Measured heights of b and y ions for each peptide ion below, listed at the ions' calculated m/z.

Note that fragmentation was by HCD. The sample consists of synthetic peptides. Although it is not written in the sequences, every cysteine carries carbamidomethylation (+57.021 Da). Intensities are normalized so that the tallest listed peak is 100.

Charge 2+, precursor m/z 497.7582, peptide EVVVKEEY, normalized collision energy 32
182.081 = 100.0 [y1]
568.261 = 85.0 [y4]
667.330 = 56.0 [y5]
766.398 = 39.0 [y6]
229.118 = 24.0 [b2]
684.393 = 16.0 [b6]
865.467 = 12.0 [y7]
555.350 = 11.0 [b5]
427.255 = 8.0 [b4]
383.703 = 5.0 [y6++]
440.166 = 5.0 [y3]

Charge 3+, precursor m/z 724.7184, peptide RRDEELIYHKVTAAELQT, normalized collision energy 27
906.474 = 100.0 [b15++]
963.016 = 78.9 [b16++]
841.952 = 23.5 [b14++]
248.124 = 20.0 [y2]
538.280 = 16.5 [b8++]
670.857 = 16.5 [b10++]
606.810 = 15.3 [b9++]
120.066 = 14.1 [y1]
1027.045 = 14.1 [b17++]
456.749 = 11.8 [b7++]
720.391 = 10.6 [b11++]
806.434 = 10.6 [b13++]
686.322 = 7.1 [b5]
214.622 = 5.9 [b3++]
400.206 = 5.9 [b6++]
428.236 = 5.9 [b3]
770.915 = 5.9 [b12++]
279.143 = 4.7 [b4++]
343.664 = 4.7 [b5++]
912.490 = 3.5 [b7]
361.208 = 2.4 [y3]

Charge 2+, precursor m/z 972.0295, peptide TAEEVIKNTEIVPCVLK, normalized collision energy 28
616.349 = 100.0 [y5]
1327.710 = 50.0 [b12]
530.246 = 33.3 [b5]
1172.634 = 33.3 [y10]
431.177 = 16.7 [b4]
643.330 = 16.7 [b6]
715.417 = 16.7 [y6]
1228.642 = 16.7 [b11]
1300.729 = 16.7 [y11]
821.466 = 8.3 [y14++]
885.468 = 8.3 [b8]
1058.591 = 8.3 [y9]
1115.558 = 8.3 [b10]
1413.813 = 8.3 [y12]

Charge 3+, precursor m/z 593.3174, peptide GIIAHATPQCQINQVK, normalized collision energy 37
664.378 = 100.0 [b7]
488.283 = 64.0 [y4]
889.456 = 57.0 [y7]
601.367 = 51.0 [y5]
563.330 = 48.0 [b6]
147.113 = 32.0 [y1]
246.181 = 30.0 [y2]
729.425 = 28.0 [y6]
492.293 = 22.0 [b5]
171.113 = 21.0 [b2]
284.197 = 17.0 [b3]
374.240 = 14.0 [y3]
557.787 = 12.0 [y9++]
1114.567 = 9.0 [y9]
445.248 = 7.0 [b9++]
1017.515 = 5.0 [y8]
1049.520 = 5.0 [b10]
355.234 = 4.0 [b4]
525.263 = 4.0 [b10++]
1215.615 = 3.0 [y10]

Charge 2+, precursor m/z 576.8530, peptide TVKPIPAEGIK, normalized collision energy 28
824.488 = 100.0 [y8]
476.795 = 70.0 [y9++]
614.351 = 21.0 [y6]
952.583 = 13.0 [y9]
201.123 = 8.0 [b2]
317.218 = 4.0 [y3]
147.113 = 3.0 [y1]
329.218 = 3.0 [b3]
727.435 = 3.0 [y7]
412.747 = 2.0 [y8++]
539.355 = 2.0 [b5]
893.509 = 2.0 [b9]
1006.593 = 2.0 [b10]
836.488 = 1.0 [b8]

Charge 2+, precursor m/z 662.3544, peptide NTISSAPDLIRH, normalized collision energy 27
995.527 = 100.0 [y9]
750.426 = 94.0 [y6]
216.098 = 57.0 [b2]
554.809 = 34.0 [y10++]
908.495 = 34.0 [y8]
329.182 = 28.0 [b3]
821.463 = 23.0 [y7]
1108.611 = 23.0 [y10]
416.214 = 15.0 [b4]
312.178 = 14.0 [y2]
156.077 = 12.0 [y1]
498.267 = 10.0 [y9++]
538.346 = 9.0 [y4]
605.333 = 7.0 [y11++]
574.283 = 6.0 [b6]
1168.632 = 6.0 [b11]
425.262 = 5.0 [y3]
375.716 = 3.0 [y6++]
454.751 = 3.0 [y8++]
503.246 = 2.0 [b5]
411.235 = 1.0 [y7++]

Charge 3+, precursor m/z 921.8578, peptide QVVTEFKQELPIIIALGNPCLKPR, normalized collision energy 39
941.499 = 100.0 [y8]
1125.620 = 77.0 [y10]
770.434 = 71.0 [y6]
175.119 = 70.0 [y1]
228.134 = 70.0 [b2]
1054.583 = 68.0 [y9]
1238.704 = 52.0 [y11]
272.172 = 49.0 [y2]
400.267 = 27.0 [y3]
1351.788 = 26.0 [y12]
327.203 = 25.0 [b3]
884.477 = 25.0 [y7]
1202.642 = 24.0 [b10]
1561.925 = 19.0 [y14]
650.351 = 15.0 [b11++]
385.721 = 14.0 [y6++]
673.381 = 12.0 [y5]
704.361 = 12.0 [b6]
832.456 = 12.0 [b7]
960.515 = 11.0 [b8]
513.351 = 10.0 [y4]

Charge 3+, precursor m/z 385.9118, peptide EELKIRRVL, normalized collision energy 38
392.779 = 100.0 [y6++]
449.321 = 37.0 [y7++]
272.190 = 23.0 [y4++]
328.732 = 20.0 [y5++]
513.843 = 15.0 [y8++]
132.102 = 14.0 [y1]
387.271 = 7.0 [y3]
463.283 = 7.0 [b7++]
512.817 = 5.0 [b8++]
543.373 = 4.0 [y4]

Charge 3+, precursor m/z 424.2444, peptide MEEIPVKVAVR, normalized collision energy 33
384.758 = 100.0 [y7++]
768.509 = 92.0 [y7]
572.388 = 53.0 [y5]
444.293 = 46.0 [y4]
345.224 = 25.0 [y3]
671.456 = 17.0 [y6]
175.119 = 16.0 [y1]
441.300 = 14.0 [y8++]
261.090 = 13.0 [b2]
390.133 = 11.0 [b3]
570.343 = 11.0 [y10++]
286.698 = 8.0 [y5++]
274.187 = 4.0 [y2]
336.232 = 4.0 [y6++]
505.821 = 4.0 [y9++]
881.593 = 4.0 [y8]
503.217 = 3.0 [b4]

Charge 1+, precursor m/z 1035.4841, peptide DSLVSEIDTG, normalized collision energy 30
316.150 = 100.0 [b3]
415.219 = 54.9 [b4]
631.293 = 18.3 [b6]
502.251 = 12.2 [b5]
203.066 = 8.5 [b2]
177.087 = 7.3 [y2]
292.114 = 4.9 [y3]
405.198 = 4.9 [y4]
744.377 = 3.7 [b7]

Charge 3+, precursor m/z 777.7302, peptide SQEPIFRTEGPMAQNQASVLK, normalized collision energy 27
994.025 = 100.0 [y18++]
216.098 = 57.0 [b2]
1058.546 = 33.0 [y19++]
345.140 = 25.0 [b3]
759.436 = 12.0 [y7]
958.532 = 9.0 [y9]
887.495 = 8.0 [y8]
147.113 = 7.0 [y1]
888.957 = 7.0 [y16++]
593.816 = 6.0 [y11++]
260.197 = 5.0 [y2]
446.297 = 5.0 [y4]
815.422 = 5.0 [y15++]
1145.559 = 5.0 [b10]
517.334 = 4.0 [y5]
945.499 = 4.0 [y17++]
1088.537 = 4.0 [b9]
1243.646 = 4.0 [y12]
622.327 = 3.0 [y12++]
1089.572 = 3.0 [y10]
359.265 = 2.0 [y3]
645.393 = 2.0 [y6]
1093.039 = 2.0 [b20++]
722.848 = 1.0 [b13++]
1186.625 = 1.0 [y11]

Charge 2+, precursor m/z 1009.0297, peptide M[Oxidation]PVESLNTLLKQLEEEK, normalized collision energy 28
344.164 = 100.0 [b3]
473.206 = 83.3 [b4]
903.478 = 83.3 [y7]
1344.737 = 83.3 [y11]
1673.896 = 83.3 [y14]
245.095 = 66.7 [b2]
534.241 = 66.7 [y4]
775.383 = 66.7 [y6]
1016.562 = 66.7 [y8]
1544.853 = 66.7 [y13]
276.155 = 50.0 [y2]
647.325 = 50.0 [y5]
886.986 = 50.0 [y15++]
935.512 = 50.0 [y16++]
1129.646 = 50.0 [y9]
1230.694 = 50.0 [y10]
405.198 = 33.3 [y3]
837.451 = 33.3 [y14++]
1001.497 = 33.3 [b9]
1457.821 = 33.3 [y12]
147.113 = 16.7 [y1]
560.238 = 16.7 [b5]
772.930 = 16.7 [y13++]
1114.581 = 16.7 [b10]

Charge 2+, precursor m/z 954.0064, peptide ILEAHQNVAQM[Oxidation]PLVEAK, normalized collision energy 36
656.398 = 100.0 [y6]
905.484 = 89.0 [b8]
218.150 = 88.0 [y2]
976.521 = 82.0 [b9]
806.416 = 76.0 [b7]
347.193 = 69.0 [y3]
227.175 = 63.0 [b2]
692.373 = 61.0 [b6]
1104.580 = 61.0 [b10]
446.261 = 60.0 [y4]
626.311 = 52.0 [b11++]
147.113 = 51.0 [y1]
564.314 = 50.0 [b5]
1251.615 = 39.0 [b11]
356.218 = 30.0 [b3]
552.793 = 30.0 [b10++]
453.246 = 22.0 [b8++]
803.433 = 18.0 [y7]
488.764 = 11.0 [b9++]
427.255 = 10.0 [b4]
1002.529 = 10.0 [y9]
1101.597 = 7.0 [y10]